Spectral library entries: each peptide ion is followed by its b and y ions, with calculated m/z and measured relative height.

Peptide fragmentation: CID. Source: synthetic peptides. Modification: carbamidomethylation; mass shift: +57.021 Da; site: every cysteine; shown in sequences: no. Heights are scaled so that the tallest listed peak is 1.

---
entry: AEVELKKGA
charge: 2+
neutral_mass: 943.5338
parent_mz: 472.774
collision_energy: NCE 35
peaks:
  147.076: 0.02  # y2
  201.087: 0.33  # b2
  202.137: 0.02  # y4²⁺
  258.679: 0.01  # y5²⁺
  275.171: 0.09  # y3
  300.155: 0.08  # b3
  323.200: 0.02  # y6²⁺
  372.734: 1.00  # y7²⁺
  399.740: 0.01  # b7²⁺
  403.266: 0.11  # y4
  428.250: 0.17  # b8²⁺
  429.198: 0.07  # b4
  437.256: 0.26  # y8²⁺
  516.350: 0.22  # y5
  542.282: 0.05  # b5
  645.393: 0.31  # y6
  670.377: 0.01  # b6
  744.461: 0.30  # y7
  798.472: 0.05  # b7
  855.493: 0.01  # b8
  873.504: 0.01  # y8

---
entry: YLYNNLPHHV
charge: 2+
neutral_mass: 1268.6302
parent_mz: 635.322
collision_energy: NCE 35
peaks:
  255.145: 0.14  # y2
  277.155: 0.15  # b2
  392.204: 0.09  # y3
  415.717: 0.01  # y7²⁺
  440.218: 0.04  # b3
  489.257: 1.00  # y4
  497.249: 0.45  # y8²⁺
  508.253: 0.01  # b8²⁺
  553.791: 0.08  # y9²⁺
  554.261: 0.04  # b4
  576.783: 0.18  # b9²⁺
  602.341: 0.17  # y5
  668.304: 0.06  # b5
  716.384: 0.12  # y6
  781.388: 0.25  # b6
  830.427: 0.22  # y7
  878.441: 0.01  # b7
  993.490: 0.41  # y8
  1015.500: 0.03  # b8
  1106.574: 0.01  # y9
  1152.558: 0.01  # b9

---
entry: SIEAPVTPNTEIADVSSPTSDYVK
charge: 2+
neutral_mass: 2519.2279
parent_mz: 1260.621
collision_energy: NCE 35
peaks:
  401.203: 0.02  # b4
  409.245: 0.03  # y3
  498.256: 0.02  # b5
  524.271: 0.01  # y4
  597.324: 0.05  # b6
  611.304: 0.03  # y5
  634.804: 0.01  # y12²⁺
  691.346: 0.01  # y13²⁺
  698.372: 0.13  # b7
  712.351: 0.01  # y6
  795.425: 0.01  # b8
  806.391: 0.01  # y15²⁺
  809.404: 0.35  # y7
  863.413: 0.01  # y16²⁺
  896.436: 0.32  # y8
  909.468: 0.02  # b9
  911.939: 0.11  # y17²⁺
  962.463: 0.15  # y18²⁺
  983.468: 0.65  # y9
  1010.515: 0.03  # b10
  1082.536: 0.26  # y10
  1096.042: 0.62  # y21²⁺
  1139.558: 0.05  # b11
  1160.563: 0.12  # y22²⁺
  1197.563: 0.23  # y11
  1252.642: 0.01  # b12
  1268.600: 0.16  # y12
  1323.679: 0.07  # b13
  1381.685: 0.14  # y13
  1438.706: 0.11  # b14
  1510.727: 0.06  # y14
  1537.774: 0.23  # b15
  1611.775: 0.06  # y15
  1624.807: 0.11  # b16
  1711.839: 0.15  # b17
  1725.818: 0.03  # y16
  1822.870: 1.00  # y17
  1909.939: 0.01  # b19
  1923.918: 0.32  # y18
  1996.971: 0.01  # b20

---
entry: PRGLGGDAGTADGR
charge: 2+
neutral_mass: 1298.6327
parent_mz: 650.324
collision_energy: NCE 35
peaks:
  232.140: 0.55  # y2
  254.161: 0.07  # b2
  311.183: 0.01  # b3
  324.159: 0.01  # y7²⁺
  327.172: 0.01  # b7²⁺
  347.167: 0.01  # y3
  391.201: 0.01  # b9²⁺
  410.183: 0.01  # y9²⁺
  418.204: 0.02  # y4
  424.267: 0.01  # b4
  438.694: 0.01  # y10²⁺
  477.244: 0.01  # b11²⁺
  481.288: 0.01  # b5
  495.236: 0.01  # y11²⁺
  519.252: 0.01  # y5
  534.757: 0.01  # b12²⁺
  538.310: 0.04  # b6
  563.268: 0.01  # b13²⁺
  576.274: 0.06  # y6
  601.797: 0.03  # y13²⁺
  647.311: 0.01  # y7
  653.337: 0.04  # b7
  724.374: 0.03  # b8
  762.338: 0.01  # y8
  781.395: 0.02  # b9
  819.359: 0.02  # y9
  876.381: 0.04  # y10
  882.443: 0.01  # b10
  953.480: 0.03  # b11
  989.465: 0.01  # y11
  1046.486: 0.16  # y12
  1068.507: 1.00  # b12
  1125.528: 0.03  # b13

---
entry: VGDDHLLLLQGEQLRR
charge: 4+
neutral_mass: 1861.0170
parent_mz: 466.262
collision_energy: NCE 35
peaks:
  157.097: 0.01  # b2
  175.119: 0.01  # y1
  191.459: 0.01  # y4³⁺
  234.473: 0.01  # y5³⁺
  253.480: 0.01  # y6³⁺
  262.609: 0.01  # b5²⁺
  272.124: 0.01  # b3
  286.685: 0.01  # y4²⁺
  296.167: 0.01  # y7³⁺
  319.151: 0.01  # b6²⁺
  331.220: 0.01  # y2
  333.861: 0.02  # y8³⁺
  351.206: 0.01  # y5²⁺
  375.693: 0.01  # b7²⁺
  379.717: 0.05  # y6²⁺
  387.151: 0.01  # b4
  409.251: 0.01  # y10³⁺
  432.235: 0.01  # b8²⁺
  443.746: 0.13  # y7²⁺
  444.304: 0.13  # y3
  446.945: 0.01  # y11³⁺
  488.777: 0.01  # b9²⁺
  500.288: 0.08  # y8²⁺
  524.210: 0.02  # b5
  530.974: 0.04  # y13³⁺
  552.806: 0.01  # b10²⁺
  556.830: 0.12  # y9²⁺
  569.316: 0.20  # y14³⁺
  572.363: 0.01  # y4
  581.317: 0.01  # b11²⁺
  588.323: 1.00  # y15³⁺
  613.372: 0.08  # y10²⁺
  637.294: 0.01  # b6
  645.838: 0.01  # b12²⁺
  669.914: 0.02  # y11²⁺
  701.405: 0.01  # y5
  738.444: 0.01  # y12²⁺
  750.378: 0.01  # b7
  758.427: 0.01  # y6
  766.409: 0.01  # b14²⁺
  795.957: 0.01  # y13²⁺
  863.462: 0.02  # b8
  976.546: 0.01  # b9

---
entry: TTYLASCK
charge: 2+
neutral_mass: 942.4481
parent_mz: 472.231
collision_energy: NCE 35
peaks:
  147.113: 0.04  # y1
  203.103: 0.28  # b2
  233.110: 0.01  # y4²⁺
  307.143: 0.03  # y2
  366.166: 0.20  # b3
  371.184: 0.17  # y6²⁺
  394.175: 0.21  # y3
  421.707: 0.02  # y7²⁺
  465.213: 0.36  # y4
  479.250: 0.05  # b4
  550.287: 0.07  # b5
  578.297: 0.28  # y5
  637.319: 0.02  # b6
  741.360: 1.00  # y6
  797.350: 0.06  # b7
  842.408: 0.01  # y7

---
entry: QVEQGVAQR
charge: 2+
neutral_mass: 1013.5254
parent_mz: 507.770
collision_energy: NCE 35
peaks:
  175.119: 0.11  # y1
  228.134: 0.06  # b2
  303.178: 0.20  # y2
  329.685: 0.10  # y6²⁺
  357.177: 0.12  # b3
  374.215: 1.00  # y3
  394.206: 0.15  # y7²⁺
  443.741: 0.04  # y8²⁺
  473.283: 0.07  # y4
  485.235: 0.55  # b4
  530.305: 0.35  # y5
  542.257: 0.02  # b5
  641.325: 0.10  # b6
  658.363: 0.12  # y6
  712.362: 0.05  # b7
  787.406: 0.27  # y7
  840.421: 0.05  # b8
  886.474: 0.01  # y8

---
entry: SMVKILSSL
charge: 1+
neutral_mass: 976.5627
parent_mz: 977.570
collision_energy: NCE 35
peaks:
  318.148: 0.09  # b3
  446.243: 0.11  # b4
  532.334: 0.03  # y5
  559.327: 0.64  # b5
  660.429: 0.15  # y6
  672.411: 0.88  # b6
  759.443: 0.75  # b7
  759.497: 0.75  # y7
  846.475: 1.00  # b8
  890.538: 0.01  # y8